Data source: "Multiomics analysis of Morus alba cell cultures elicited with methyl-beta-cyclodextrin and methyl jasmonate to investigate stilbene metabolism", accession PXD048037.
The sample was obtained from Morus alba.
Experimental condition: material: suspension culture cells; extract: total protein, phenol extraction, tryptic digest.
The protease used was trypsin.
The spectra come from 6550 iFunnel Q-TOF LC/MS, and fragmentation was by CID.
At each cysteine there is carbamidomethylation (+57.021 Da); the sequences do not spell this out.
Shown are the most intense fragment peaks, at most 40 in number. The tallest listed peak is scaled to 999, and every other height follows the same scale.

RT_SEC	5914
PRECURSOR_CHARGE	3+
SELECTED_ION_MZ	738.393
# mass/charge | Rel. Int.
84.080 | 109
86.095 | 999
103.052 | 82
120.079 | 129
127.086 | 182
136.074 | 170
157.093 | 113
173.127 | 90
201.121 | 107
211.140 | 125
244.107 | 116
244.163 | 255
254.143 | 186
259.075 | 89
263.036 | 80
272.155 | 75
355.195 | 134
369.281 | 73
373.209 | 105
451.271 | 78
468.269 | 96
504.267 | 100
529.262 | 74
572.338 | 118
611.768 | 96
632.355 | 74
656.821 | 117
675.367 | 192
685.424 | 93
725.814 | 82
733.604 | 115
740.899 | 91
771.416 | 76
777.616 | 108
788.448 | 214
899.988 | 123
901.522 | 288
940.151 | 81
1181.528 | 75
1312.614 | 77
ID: no confident match